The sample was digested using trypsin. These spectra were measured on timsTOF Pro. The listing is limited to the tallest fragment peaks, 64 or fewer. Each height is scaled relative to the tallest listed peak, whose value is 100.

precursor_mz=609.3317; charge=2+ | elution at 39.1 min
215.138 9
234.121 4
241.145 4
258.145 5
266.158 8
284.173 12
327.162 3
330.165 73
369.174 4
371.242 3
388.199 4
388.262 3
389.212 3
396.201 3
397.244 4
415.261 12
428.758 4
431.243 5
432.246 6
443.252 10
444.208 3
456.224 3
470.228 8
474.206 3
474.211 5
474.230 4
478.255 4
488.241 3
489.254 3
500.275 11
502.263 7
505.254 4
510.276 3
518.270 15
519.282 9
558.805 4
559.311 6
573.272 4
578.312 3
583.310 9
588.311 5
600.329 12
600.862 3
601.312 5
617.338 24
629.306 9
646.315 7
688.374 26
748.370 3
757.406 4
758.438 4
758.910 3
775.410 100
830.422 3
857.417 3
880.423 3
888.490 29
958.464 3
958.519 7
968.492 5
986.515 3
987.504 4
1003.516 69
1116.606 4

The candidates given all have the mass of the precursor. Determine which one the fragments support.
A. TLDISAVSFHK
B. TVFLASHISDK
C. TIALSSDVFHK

A: TLDISAVSFHK. In terms of matched b and y ions, the counts are 15 for A, 2 for B and 7 for C.

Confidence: near certain, 99%
Matched peaks: b(2) (215.138) | internal-SAV (258.145) | y(2)-H2O (266.158) | y(2) (284.173) | b(3) (330.165) | y(3) (431.243) | b(4) (443.252) | y(9)^2 (502.263) | y(4) (518.270) | y(10)^2 (558.805) | y(10)^2+i (559.311) | b(6)-H2O (583.310) | precursor-H2O^2 (600.329) | b(6) (601.312) | y(5) (617.338) | y(6) (688.374) | y(7)-H2O (757.406) | y(7) (775.410) | y(8) (888.490) | y(9) (1003.516) | y(10) (1116.606)